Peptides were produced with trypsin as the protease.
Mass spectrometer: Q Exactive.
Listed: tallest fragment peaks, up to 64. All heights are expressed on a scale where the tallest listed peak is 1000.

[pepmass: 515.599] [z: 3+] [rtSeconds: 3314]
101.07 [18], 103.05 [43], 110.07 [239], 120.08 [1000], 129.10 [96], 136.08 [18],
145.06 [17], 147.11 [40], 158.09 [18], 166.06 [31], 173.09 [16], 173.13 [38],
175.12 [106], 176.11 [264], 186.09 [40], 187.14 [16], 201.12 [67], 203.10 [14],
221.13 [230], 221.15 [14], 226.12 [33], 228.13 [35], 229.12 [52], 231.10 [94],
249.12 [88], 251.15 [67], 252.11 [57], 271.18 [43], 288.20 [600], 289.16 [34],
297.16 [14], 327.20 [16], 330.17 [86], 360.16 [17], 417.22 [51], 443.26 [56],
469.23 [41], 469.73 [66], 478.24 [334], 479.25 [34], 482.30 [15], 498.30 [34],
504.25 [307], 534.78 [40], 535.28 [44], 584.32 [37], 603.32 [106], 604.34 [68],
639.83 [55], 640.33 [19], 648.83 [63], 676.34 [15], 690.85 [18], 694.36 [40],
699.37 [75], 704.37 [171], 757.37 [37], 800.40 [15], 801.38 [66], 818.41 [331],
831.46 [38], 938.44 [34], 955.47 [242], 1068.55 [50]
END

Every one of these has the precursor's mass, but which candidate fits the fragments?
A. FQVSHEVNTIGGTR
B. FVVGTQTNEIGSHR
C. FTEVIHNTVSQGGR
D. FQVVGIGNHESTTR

C fits best. Matching the b and y ions to the spectrum gives 3 for A, 2 for B, 15 for C and 2 for D.

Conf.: 99%
Peak labels: 175.12 y1, 289.16 y3, 417.22 y4, 504.25 y5, 603.32 y6, 704.37 y7, 818.41 y8, 955.47 y9, 478.24 y9++, 1068.55 y10, 534.78 y10++, 584.32 y11++, 648.83 y12++, 699.37 y13++, 249.12 b2, 158.09 y1-NH3, 800.40 y8-H2O, 801.38 y8-NH3, 938.44 y9-NH3, 469.23 y9-H2O++, 469.73 y9-NH3++, 639.83 y12-H2O++, 640.33 y12-NH3++, 690.85 y13-NH3++, 360.16 b3-H2O, 221.13 a2, 173.13 int(TV-CO), 201.12 int(TV), 203.10 int(TE-CO), 229.12 int(EV), 231.10 int(TE), 251.15 int(IH), 252.11 int(HN), 330.17 int(TEV), 101.07 Imm-Q, 110.07 Imm-H, 120.08 Imm-F, 535.28 y10++ iso1